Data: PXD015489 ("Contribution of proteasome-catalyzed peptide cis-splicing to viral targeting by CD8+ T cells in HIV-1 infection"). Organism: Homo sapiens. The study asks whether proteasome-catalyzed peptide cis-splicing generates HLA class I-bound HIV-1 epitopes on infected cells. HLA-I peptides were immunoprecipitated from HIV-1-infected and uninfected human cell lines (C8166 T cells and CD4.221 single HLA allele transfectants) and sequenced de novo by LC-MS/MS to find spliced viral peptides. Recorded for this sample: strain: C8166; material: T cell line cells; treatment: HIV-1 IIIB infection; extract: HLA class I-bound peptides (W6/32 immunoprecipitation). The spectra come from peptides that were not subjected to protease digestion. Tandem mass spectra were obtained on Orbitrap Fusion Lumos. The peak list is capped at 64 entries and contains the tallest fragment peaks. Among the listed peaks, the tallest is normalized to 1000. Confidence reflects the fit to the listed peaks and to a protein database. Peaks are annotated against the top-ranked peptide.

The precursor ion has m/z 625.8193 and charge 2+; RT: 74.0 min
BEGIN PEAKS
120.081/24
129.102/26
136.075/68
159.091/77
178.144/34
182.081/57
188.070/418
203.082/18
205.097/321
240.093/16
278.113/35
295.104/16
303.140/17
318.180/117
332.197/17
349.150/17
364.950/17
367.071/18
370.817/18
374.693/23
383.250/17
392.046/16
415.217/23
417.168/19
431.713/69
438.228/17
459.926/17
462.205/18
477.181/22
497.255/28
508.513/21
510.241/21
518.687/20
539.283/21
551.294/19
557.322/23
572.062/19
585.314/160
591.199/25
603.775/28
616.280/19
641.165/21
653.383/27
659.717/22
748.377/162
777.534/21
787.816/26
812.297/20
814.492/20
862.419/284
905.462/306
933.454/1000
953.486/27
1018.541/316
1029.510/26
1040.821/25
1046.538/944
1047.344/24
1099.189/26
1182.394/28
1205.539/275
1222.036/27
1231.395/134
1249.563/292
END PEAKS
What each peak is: 205.097 y1 | 318.180 y2 | 585.314 b4 | 748.377 b5 | 374.693 b5²⁺ | 862.419 b6 | 431.713 b6²⁺ | 933.454 b7 | 1046.538 b8 | 1029.510 b8-NH3 | 905.462 a7 | 1018.541 a8 | 278.113 internal YN | 349.150 internal YNA | 136.075 imm(Y) | 159.091 imm(W)
Rank 1: REWLYNALW, probability 0.99
Modifications: none | Monoisotopic mass: 1249.6244 Da | Bonds covered: 5 of 8 | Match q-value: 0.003 | Precursor neutral mass: 1249.624 Da